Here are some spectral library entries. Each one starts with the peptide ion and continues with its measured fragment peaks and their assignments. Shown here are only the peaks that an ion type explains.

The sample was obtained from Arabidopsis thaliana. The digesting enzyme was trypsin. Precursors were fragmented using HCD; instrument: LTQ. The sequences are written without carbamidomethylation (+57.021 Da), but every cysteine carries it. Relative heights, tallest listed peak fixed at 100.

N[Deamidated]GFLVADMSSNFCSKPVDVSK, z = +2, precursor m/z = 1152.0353
(120.081 46) "Imm-F"
(129.102 15) "y1-H2O"
(147.112 16) "y1"
(234.144 39) "y2"
(261.158 12) "FL internal"
(292.129 19) "a3"
(312.155 8) "PVD internal"
(320.123 100) "b3"
(333.213 34) "y3"
(405.213 41) "a4"
(411.223 11) "PVDV internal"
(415.193 9) "b4-H2O"
(433.207 78) "b4"
(448.239 30) "y4"
(504.285 33) "a5"
(532.276 41) "b5"
(603.313 20) "b6"
(644.361 96) "y6"
(718.339 17) "b7"
(772.459 13) "y7"
(849.387 9) "b8"
(859.490 10) "y8"
(886.402 13) "y16²⁺"
(935.938 13) "y17²⁺"
(992.482 10) "y18²⁺"
(1019.520 15) "y9"
(1143.521 12) "parent-NH3²⁺"
(1166.582 14) "y10"
(1367.662 13) "y12"
(1454.697 23) "y13"
(1585.733 11) "y14"
(1700.766 15) "y15"
(1771.801 26) "y16"
Probability correct: 98%

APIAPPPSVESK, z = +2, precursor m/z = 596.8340
(102.055 9) "Imm-E"
(129.102 43) "y1-H2O"
(130.086 11) "y1-NH3"
(141.102 39) "a2"
(147.112 24) "y1"
(169.097 73) "b2"
(183.149 25) "PI-CO internal"
(185.128 9) "IA internal"
(211.143 20) "PI internal"
(217.081 7) "ES internal"
(234.145 11) "y2"
(264.170 15) "b3-H2O"
(282.180 67) "b3"
(325.222 16) "a4"
(353.217 43) "b4"
(420.725 25) "y8²⁺"
(646.333 17) "y6"
(743.391 30) "y7"
(840.444 100) "y8"
(911.481 25) "y9"
Probability correct: 99%

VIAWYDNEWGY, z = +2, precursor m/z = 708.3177
(102.055 5) "Imm-E"
(136.076 64) "Imm-Y"
(159.091 100) "Imm-W"
(182.081 80) "y1"
(185.165 44) "a2"
(213.160 35) "b2"
(230.076 5) "DN internal"
(230.130 5) "AW-CO internal"
(239.102 63) "y2"
(244.108 5) "WG internal"
(258.123 14) "AW internal"
(284.196 18) "b3"
(359.119 10) "DNE internal"
(371.207 8) "IAW internal"
(393.138 4) "YDN internal"
(421.188 4) "AWY internal"
(425.182 8) "y3"
(430.170 4) "NEW internal"
(442.282 6) "a4"
(465.175 4) "WYD internal"
(470.276 7) "b4"
(522.183 8) "YDNE internal"
(991.442 5) "b8"
Probability correct: 99%